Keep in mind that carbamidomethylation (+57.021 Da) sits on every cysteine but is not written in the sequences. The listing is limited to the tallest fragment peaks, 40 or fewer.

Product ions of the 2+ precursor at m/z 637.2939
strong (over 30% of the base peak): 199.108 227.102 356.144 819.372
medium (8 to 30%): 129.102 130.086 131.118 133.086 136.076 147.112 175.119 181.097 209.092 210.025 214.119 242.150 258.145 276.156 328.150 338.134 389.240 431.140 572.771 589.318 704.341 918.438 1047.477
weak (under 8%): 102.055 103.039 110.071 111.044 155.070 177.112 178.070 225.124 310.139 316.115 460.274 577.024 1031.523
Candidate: [Formyl]-TPEVDDEALEK (confidence 80%); else T[Formyl]PEVDDEALEK (confidence 10%)
Source protein: Beta-lactoglobulin (LGB, P02754)
Taxon: Bos taurus
Neutral mass: 1272.573 Da
What each peak is (top candidate): 102.055 a_1 | 129.102 y_1-H2O | 130.086 y_1-NH3 | 147.112 y_1 | 199.108 a_2 | 209.092 b_2-H2O | 227.102 b_2 | 258.145 y_2-H2O | 276.156 y_2 | 316.115 int(DEA) | 328.150 a_3 | 338.134 b_3-H2O | 356.144 b_3 | 389.240 y_3 | 431.140 int(DDEA) | 460.274 y_4 | 572.771 y_10^2 | 589.318 y_5 | 704.341 y_6 | 819.372 y_7 | 918.438 y_8 | 1047.477 y_9

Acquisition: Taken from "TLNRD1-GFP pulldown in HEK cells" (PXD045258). The analysed material came from Homo sapiens. The sample: strain: HEK293T; material: cell lysate; genotype: transient expression of GFP; treatment: GFP bait (control); medium: DMEM with 10% fetal bovine serum; extract: GFP-Trap pulldown. The digesting enzyme was trypsin. The fragmentation method was HCD, and the measurements were made on Orbitrap Fusion Lumos.